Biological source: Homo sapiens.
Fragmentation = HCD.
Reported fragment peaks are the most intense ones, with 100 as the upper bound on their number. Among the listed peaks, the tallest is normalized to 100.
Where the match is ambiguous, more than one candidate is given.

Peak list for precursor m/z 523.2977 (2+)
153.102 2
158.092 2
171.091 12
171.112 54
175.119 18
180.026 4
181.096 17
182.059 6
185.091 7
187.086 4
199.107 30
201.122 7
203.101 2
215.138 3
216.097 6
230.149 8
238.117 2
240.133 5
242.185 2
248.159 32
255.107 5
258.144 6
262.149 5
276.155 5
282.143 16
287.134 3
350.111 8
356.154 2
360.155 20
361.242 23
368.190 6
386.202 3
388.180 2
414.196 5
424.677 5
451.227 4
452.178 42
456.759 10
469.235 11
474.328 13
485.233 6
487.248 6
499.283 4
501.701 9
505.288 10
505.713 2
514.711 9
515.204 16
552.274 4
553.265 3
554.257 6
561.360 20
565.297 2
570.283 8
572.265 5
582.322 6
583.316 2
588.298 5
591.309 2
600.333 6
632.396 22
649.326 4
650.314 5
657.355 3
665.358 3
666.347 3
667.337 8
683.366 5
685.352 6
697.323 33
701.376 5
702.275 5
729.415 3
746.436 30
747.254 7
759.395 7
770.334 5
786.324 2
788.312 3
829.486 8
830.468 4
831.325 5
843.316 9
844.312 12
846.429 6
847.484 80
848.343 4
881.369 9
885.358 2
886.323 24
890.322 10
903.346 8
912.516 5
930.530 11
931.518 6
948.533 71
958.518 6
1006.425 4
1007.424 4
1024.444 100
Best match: PTTNASLLTK
Reliability: almost certain
Competing matches: n/a
PTMs: none; Formula: C45H80N12O16; Precursor error: -0.6 ppm; Explained intensity: 45%; Protein match: Interleukin-6 (IL6, P05231); Location: 169-178; Taxon: Homo sapiens; Neutral mass: 1044.581 Da; Stretches of unproven order: T9-K10
Annotated peaks: 171.112 (a2), 181.096 (b2-H2O), 185.091 (internal TT-H2O), 199.107 (b2), 201.122 (internal SL), 203.101 (internal TT), 215.138 (internal LT), 216.097 (internal TN), 230.149 (y2-H2O), 248.159 (y2), 282.143 (b3-H2O), 287.134 (internal TNA), 361.242 (y3), 386.202 (a4), 388.180 (internal TTNA), 414.196 (b4), 474.328 (y4), 485.233 (b5), 554.257 (b6-H2O), 561.360 (y5), 572.265 (b6), 632.396 (y6), 657.355 (a7), 667.337 (b7-H2O), 685.352 (b7), 729.415 (y7-NH3), 746.436 (y7), 847.484 (y8), 948.533 (y9)